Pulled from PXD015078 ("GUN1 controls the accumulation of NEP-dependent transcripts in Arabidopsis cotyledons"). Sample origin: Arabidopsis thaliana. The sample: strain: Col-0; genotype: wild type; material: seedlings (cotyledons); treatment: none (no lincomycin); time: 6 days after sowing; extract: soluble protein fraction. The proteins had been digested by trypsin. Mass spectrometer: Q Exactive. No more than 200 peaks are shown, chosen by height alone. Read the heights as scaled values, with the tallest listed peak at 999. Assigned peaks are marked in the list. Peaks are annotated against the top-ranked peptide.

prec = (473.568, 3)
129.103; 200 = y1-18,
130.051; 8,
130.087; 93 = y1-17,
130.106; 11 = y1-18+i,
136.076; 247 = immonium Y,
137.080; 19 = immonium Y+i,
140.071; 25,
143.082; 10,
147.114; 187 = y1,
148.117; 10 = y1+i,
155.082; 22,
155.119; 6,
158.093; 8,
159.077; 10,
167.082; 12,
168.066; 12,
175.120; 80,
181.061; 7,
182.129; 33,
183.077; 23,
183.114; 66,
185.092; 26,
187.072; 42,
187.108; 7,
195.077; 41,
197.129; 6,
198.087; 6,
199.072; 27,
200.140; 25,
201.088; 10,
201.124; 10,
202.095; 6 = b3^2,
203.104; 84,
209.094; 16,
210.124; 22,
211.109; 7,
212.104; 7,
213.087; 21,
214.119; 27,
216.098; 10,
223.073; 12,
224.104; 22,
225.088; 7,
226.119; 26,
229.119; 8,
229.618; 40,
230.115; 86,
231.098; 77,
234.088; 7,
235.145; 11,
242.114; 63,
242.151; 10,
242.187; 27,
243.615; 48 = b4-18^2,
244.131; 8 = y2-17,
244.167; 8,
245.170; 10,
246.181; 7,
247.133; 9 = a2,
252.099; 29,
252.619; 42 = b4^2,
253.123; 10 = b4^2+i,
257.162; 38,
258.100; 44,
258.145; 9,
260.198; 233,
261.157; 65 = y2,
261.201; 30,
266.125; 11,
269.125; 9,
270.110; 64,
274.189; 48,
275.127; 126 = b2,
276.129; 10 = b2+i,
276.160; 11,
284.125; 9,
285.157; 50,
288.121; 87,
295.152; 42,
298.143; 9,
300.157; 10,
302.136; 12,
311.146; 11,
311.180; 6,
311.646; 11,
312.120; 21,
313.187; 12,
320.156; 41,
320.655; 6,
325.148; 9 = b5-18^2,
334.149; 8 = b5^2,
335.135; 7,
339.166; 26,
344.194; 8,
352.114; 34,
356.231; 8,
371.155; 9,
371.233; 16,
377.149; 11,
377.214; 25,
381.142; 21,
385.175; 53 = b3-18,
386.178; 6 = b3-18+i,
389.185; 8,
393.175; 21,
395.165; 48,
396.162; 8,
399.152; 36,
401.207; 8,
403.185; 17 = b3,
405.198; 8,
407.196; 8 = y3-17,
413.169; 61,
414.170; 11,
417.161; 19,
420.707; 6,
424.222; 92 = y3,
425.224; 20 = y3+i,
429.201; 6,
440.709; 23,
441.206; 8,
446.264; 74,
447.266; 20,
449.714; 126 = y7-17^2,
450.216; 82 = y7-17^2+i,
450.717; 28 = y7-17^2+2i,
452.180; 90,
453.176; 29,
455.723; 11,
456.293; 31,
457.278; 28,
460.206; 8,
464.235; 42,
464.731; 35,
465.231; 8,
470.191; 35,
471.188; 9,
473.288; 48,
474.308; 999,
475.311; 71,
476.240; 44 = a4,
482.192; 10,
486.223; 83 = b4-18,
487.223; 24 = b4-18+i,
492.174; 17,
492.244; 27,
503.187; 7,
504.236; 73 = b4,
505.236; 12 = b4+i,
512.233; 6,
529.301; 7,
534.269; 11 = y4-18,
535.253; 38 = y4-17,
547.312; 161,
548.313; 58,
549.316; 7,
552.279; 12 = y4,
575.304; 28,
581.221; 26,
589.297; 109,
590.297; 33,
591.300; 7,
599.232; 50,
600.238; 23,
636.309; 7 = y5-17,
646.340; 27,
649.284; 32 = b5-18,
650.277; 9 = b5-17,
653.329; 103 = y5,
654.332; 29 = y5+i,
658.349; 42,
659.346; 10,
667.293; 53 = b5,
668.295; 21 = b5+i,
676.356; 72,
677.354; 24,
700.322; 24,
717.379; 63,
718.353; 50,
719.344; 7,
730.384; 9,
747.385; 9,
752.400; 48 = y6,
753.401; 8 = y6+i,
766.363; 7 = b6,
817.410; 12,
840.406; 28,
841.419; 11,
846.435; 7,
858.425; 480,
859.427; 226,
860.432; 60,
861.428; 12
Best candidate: HHQTYVTQYNK
How sure: secure
Not ruled out: nothing close
PTMs: none
Calculated mass: 1417.6739 Da
Residues whose order the peaks leave open: none